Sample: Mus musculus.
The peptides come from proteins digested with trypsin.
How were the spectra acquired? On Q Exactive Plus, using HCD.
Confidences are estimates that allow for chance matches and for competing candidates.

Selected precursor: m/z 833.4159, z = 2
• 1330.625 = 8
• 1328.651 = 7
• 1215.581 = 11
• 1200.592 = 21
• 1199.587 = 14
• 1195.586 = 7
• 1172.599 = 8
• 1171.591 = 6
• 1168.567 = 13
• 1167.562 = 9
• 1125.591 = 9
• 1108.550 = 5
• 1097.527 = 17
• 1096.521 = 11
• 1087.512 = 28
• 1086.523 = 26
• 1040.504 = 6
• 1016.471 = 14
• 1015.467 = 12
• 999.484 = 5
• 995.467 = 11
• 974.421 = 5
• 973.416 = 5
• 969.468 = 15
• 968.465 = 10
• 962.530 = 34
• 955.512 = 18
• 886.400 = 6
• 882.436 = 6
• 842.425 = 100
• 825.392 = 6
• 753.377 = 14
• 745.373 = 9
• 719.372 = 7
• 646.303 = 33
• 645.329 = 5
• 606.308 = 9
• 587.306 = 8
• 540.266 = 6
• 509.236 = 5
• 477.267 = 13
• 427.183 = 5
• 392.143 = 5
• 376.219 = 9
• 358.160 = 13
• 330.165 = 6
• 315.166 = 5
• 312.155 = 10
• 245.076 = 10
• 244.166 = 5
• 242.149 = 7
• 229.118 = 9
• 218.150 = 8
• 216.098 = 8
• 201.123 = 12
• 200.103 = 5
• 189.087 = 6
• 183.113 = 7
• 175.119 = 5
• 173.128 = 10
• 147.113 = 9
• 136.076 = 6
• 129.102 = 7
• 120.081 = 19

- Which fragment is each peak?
  * 147.113 = y(1)
* 646.303 = y(6)
* 745.373 = y(7)
* 995.467 = y(9)
* 1108.550 = y(10)
* 1195.586 = y(11)
* 229.118 = b(2)
* 358.160 = b(3)
* 129.102 = y(1)-H2O
* 540.266 = b(5)-H2O
* 201.123 = a(2)
* 330.165 = a(3)
* 136.076 = imm. Y

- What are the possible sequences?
  1) IDELSLYSVPEGQ(deam)SK, probability 0.90

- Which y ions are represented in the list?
  y1, y6, y7, y9, y10 and y11.

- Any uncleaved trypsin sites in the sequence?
  Zero.

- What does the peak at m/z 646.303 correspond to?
  The peak at m/z 646.303 belongs to y(6), i.e. the last 6 residues (PEGQSK), charge 1+.